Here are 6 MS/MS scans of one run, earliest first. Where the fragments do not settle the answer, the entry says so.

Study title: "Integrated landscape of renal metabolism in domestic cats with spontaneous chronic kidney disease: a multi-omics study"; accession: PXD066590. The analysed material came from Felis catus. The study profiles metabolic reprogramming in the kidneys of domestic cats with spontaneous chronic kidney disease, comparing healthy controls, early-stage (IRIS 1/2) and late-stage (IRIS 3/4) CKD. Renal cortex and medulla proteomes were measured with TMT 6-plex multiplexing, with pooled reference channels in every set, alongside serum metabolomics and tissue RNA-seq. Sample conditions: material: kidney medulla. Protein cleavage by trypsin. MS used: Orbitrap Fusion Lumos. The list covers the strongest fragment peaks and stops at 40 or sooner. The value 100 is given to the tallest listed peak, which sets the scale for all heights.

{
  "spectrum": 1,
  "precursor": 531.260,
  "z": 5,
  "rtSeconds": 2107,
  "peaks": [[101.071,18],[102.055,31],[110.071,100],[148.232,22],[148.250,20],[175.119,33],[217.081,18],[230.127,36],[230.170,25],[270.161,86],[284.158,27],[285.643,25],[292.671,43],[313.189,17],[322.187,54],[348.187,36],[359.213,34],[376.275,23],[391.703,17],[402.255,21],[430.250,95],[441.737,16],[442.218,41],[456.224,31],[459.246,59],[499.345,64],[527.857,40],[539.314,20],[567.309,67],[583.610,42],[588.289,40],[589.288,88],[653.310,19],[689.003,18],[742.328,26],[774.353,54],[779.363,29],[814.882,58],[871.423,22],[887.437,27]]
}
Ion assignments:
m/z 175.119: y1
m/z 322.187: y2
m/z 459.246: y3
m/z 230.127: y3^2
m/z 588.289: y4
m/z 774.353: y6
m/z 887.437: y7
m/z 779.363: y12^2
m/z 814.882: y13^2
m/z 871.423: y14^2
m/z 653.310: y16^3
m/z 359.213: b1
m/z 430.250: b2
m/z 567.309: b3
m/z 284.158: b3^2
m/z 348.187: b4^2
m/z 391.703: b5^2
m/z 456.224: b6^2
m/z 589.288: b13^3
m/z 689.003: b16^3
m/z 442.218: y3-17
m/z 285.643: y4-18^2
m/z 402.255: a2
m/z 539.314: a3
m/z 527.857: precursor-17^5
m/z 217.081: internal SE
m/z 101.071: immonium Q
m/z 102.055: immonium E
m/z 110.071: immonium H
m/z 230.170: tag ion
Matches:
1. (+229.16)-EAHQSEIAHRFN(+0.98)DLGEEHFR 75%
2. (+229.16)-EAHQSEIAHR(+0.98)FNDLGEEHFR 10%

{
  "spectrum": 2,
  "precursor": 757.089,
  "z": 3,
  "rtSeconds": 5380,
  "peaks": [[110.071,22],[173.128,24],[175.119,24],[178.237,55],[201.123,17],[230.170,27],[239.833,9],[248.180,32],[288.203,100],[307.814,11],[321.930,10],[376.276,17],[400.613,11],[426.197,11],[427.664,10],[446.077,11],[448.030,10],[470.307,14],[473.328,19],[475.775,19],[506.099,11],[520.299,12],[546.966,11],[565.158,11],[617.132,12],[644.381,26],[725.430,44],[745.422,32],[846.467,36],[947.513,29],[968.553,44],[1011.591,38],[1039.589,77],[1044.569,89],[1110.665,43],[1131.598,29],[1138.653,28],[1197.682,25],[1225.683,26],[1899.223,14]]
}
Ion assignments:
m/z 175.119: y1
m/z 288.203: y2
m/z 745.422: y7
m/z 846.467: y8
m/z 947.513: y9
m/z 1044.569: y10
m/z 1131.598: y11
m/z 201.123: b2
m/z 470.307: b4
m/z 968.553: b10
m/z 1039.589: b11
m/z 520.299: b11^2
m/z 1138.653: b12
m/z 1225.683: b13
m/z 475.775: b10-18^2
m/z 173.128: a2
m/z 1011.591: a11
m/z 1110.665: a12
Matches:
1. TVIRLPSGSGAVSPTTGSVVDIR 99%
Matched intensity: 62%

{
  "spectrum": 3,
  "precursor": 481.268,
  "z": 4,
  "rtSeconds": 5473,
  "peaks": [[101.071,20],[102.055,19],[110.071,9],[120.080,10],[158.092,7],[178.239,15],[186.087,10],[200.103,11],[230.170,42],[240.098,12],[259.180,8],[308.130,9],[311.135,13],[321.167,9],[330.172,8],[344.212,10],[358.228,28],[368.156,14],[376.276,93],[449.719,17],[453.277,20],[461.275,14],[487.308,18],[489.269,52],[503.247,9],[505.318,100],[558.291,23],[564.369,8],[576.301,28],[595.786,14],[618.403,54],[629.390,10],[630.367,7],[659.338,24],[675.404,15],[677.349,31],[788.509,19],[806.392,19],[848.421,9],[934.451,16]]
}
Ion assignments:
m/z 376.276: y1
m/z 505.318: y2
m/z 618.403: y3
m/z 788.509: y5
m/z 358.228: b2
m/z 489.269: b3
m/z 576.301: b4
m/z 677.349: b5
m/z 806.392: b6
m/z 934.451: b7
m/z 487.308: y2-18
m/z 558.291: b4-18
m/z 659.338: b5-18
m/z 461.275: a3
m/z 158.092: internal QG-28
m/z 186.087: internal QG
m/z 200.103: internal QA
m/z 101.071: immonium Q
m/z 102.055: immonium E
m/z 230.170: tag ion
Matches:
1. (+229.16)-AGMSTEQAQGLLEK(+229.16) via the M+1 peak 99%
Matched intensity: 74%

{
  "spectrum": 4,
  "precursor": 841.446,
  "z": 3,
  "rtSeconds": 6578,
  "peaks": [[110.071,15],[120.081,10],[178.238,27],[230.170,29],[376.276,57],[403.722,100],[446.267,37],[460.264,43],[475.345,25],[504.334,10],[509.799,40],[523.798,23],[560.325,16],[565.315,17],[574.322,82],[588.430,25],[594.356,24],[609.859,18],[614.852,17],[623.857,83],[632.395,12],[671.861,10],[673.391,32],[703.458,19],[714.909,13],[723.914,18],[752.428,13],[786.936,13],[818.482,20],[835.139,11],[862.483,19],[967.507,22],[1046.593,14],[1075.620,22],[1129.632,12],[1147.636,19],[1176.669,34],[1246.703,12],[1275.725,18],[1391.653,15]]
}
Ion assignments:
m/z 1391.653: y13
m/z 594.356: b4
m/z 403.722: b6^2
m/z 460.264: b7^2
m/z 509.799: b8^2
m/z 1246.703: b10
m/z 623.857: b10^2
m/z 673.391: b5-18
m/z 614.852: b10-18^2
m/z 110.071: immonium H
m/z 120.081: immonium F
m/z 230.170: tag ion
Matches:
1. (+229.16)-VAGHPDIVIN(+0.98)NAAGNFISPTER 70%

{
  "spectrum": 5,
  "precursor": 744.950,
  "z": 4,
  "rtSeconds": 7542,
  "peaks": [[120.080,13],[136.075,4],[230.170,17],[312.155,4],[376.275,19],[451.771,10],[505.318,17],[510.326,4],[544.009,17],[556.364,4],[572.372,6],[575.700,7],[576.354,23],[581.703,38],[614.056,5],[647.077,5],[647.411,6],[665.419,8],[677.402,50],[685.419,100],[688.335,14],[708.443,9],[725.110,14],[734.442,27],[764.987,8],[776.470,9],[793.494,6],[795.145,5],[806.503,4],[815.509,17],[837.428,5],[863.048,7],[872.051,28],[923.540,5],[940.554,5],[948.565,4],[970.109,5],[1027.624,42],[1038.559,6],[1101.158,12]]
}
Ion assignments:
m/z 376.275: y1
m/z 505.318: y2
m/z 576.354: y3
m/z 677.402: y4
m/z 776.470: y5
m/z 923.540: y6
m/z 1038.559: y7
m/z 451.771: b4^2
m/z 708.443: b7^2
m/z 764.987: b8^2
m/z 510.326: b8^3
m/z 815.509: b9^2
m/z 544.009: b9^3
m/z 872.051: b10^2
m/z 581.703: b10^3
m/z 614.056: b11^3
m/z 970.109: b12^2
m/z 647.077: b12^3
m/z 1027.624: b13^2
m/z 685.419: b13^3
m/z 1101.158: b14^2
m/z 734.442: b14^3
m/z 806.503: b9-18^2
m/z 863.048: b10-18^2
m/z 312.155: internal PVD
m/z 120.080: immonium F
m/z 230.170: tag ion
m/z 647.411: b12^3 isotope
Matches:
1. (+229.16)-AEK(+229.16)N(+0.98)GVK(+229.16)ITLPVDFVTAEK(+229.16) 95%
Matched intensity: 86%

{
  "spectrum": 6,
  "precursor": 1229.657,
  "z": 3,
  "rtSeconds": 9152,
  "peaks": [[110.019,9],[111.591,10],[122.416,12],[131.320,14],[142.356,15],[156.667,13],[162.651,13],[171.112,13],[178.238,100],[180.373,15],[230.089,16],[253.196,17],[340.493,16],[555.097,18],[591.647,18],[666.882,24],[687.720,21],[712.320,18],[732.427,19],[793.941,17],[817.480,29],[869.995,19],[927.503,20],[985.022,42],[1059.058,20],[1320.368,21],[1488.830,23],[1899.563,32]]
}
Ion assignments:
m/z 817.480: y5
m/z 732.427: b9^2
m/z 869.995: b11^2
m/z 927.503: b12^2
m/z 985.022: b13^2
m/z 666.882: b8-18^2
Matches:
1. (+229.16)-K(+229.16)EVYTPSSLFQDDFVIPDISEPGTWK(+229.16) via the M+1 peak 60%